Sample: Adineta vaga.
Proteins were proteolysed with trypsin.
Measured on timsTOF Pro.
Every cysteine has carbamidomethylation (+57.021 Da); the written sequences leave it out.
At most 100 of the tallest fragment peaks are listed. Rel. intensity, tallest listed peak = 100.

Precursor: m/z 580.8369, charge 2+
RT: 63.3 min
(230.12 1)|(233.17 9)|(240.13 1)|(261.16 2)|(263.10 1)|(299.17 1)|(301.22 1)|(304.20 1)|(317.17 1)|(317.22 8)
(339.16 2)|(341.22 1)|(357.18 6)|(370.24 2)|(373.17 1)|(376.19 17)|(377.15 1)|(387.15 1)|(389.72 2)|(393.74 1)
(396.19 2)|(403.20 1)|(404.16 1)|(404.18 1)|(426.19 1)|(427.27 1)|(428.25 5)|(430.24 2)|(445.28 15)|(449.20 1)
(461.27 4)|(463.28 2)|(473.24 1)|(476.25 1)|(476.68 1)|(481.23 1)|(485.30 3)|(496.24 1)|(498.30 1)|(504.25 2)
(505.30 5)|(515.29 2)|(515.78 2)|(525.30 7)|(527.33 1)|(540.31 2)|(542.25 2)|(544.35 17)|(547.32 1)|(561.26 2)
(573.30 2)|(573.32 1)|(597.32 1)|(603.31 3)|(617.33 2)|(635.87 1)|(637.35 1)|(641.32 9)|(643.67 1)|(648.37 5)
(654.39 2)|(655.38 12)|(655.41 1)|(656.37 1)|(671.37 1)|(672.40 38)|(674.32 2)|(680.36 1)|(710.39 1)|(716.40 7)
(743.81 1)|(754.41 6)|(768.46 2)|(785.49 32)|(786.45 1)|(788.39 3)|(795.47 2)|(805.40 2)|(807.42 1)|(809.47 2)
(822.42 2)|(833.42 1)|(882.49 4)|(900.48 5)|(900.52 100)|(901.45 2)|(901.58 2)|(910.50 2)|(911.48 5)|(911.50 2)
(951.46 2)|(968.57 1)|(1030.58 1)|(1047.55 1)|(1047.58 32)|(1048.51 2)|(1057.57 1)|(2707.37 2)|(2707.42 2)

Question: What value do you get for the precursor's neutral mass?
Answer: 1159.659 Da, which is the difference m/z − 1.00728 multiplied by 2.

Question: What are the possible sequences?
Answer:
#1 LFDIQVQGIK: high

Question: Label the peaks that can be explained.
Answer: a2 at 233.17, b2 at 261.16, int FD at 263.10, y3 at 317.22, int IQV at 341.22, int DIQ at 357.18, b3 at 376.19, y4-H2O at 427.27, y4-NH3 at 428.25, y4 at 445.28, int FDIQ at 504.25, y9-H2O 2+ at 515.29, y9-NH3 2+ at 515.78, y5 at 544.35, b5 at 617.33, y6-NH3 at 655.38, y6 at 672.40, b6 at 716.40, y7-NH3 at 768.46, y7 at 785.49, y8 at 900.52, y9 at 1047.58